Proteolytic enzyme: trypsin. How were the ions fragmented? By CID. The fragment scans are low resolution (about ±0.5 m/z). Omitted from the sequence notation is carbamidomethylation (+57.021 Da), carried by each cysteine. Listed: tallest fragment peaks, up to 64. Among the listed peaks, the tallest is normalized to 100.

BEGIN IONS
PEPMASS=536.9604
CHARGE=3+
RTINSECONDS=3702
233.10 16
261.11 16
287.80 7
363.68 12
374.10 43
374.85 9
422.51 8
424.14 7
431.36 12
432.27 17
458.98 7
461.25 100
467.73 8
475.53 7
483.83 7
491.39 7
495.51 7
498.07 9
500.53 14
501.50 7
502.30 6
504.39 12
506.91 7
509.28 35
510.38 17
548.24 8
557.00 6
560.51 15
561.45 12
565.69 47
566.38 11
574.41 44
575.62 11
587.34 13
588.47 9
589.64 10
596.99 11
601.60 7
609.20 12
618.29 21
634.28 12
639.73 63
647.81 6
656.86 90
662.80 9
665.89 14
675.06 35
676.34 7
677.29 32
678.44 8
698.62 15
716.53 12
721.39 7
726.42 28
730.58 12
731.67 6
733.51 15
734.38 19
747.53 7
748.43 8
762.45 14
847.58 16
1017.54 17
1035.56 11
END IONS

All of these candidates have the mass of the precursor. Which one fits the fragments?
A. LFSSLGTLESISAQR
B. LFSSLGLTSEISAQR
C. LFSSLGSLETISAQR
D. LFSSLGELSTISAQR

D. Ion types: b and y; matched: 11 for A, 11 for B, 12 for C and 14 for D.

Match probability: 0.99
Assignments:
a(2)	233.10
b(2)	261.11
y(5) 2+	287.80
y(3)	374.10
b(9)-H2O 2+	458.98
y(4)	461.25
b(9) 2+	467.73
b(10)-H2O 2+	509.28
b(5)	548.24
b(11)-H2O 2+	565.69
y(5)	574.41
b(6)-H2O	587.34
b(12) 2+	618.29
y(13) 2+	675.06
b(7)	734.38
y(14) 2+	748.43
y(7)	762.45
b(8)	847.58
b(10)-H2O	1017.54
b(10)	1035.56